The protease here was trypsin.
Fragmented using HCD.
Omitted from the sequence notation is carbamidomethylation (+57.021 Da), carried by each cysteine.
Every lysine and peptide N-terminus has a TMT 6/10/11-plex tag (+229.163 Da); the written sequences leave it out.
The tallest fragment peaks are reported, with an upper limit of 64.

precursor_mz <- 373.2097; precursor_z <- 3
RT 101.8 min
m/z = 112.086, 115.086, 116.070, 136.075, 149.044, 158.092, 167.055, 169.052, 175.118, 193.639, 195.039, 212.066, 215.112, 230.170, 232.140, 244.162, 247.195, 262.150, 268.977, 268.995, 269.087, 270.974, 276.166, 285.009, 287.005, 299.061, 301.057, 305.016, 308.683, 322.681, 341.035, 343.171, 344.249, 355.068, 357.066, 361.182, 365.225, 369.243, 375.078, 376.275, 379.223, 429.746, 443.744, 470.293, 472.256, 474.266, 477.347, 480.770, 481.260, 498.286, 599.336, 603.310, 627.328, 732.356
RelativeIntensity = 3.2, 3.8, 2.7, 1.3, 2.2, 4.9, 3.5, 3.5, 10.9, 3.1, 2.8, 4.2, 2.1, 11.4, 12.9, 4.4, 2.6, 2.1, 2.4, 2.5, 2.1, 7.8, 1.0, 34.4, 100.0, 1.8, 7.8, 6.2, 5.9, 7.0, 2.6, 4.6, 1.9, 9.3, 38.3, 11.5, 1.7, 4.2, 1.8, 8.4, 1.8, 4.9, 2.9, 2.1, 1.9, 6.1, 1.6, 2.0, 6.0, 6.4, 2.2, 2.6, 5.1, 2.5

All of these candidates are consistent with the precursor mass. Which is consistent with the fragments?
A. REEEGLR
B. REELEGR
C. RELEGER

B (REELEGR).

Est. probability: 99%
Fragment matches:
| m/z | ion |
|---|---|
| 232.140 | y2 |
| 361.182 | y3 |
| 230.170 | whole tag |
| 175.118 | y1 |
| 322.681 | b3++ |
| 498.286 | b2-NH3 |
| 474.266 | y4 |
| 627.328 | b3-NH3 |
| 158.092 | y1-NH3 |
| 343.171 | y3-H2O |
| 112.086 | imm R-NH3 |
| 193.639 | b1++ |
| 443.744 | b5++ |
| 603.310 | y5 |
| 732.356 | y6 |
| 215.112 | y2-NH3 |
| 472.256 | b6++ |
| 379.223 | b4++ |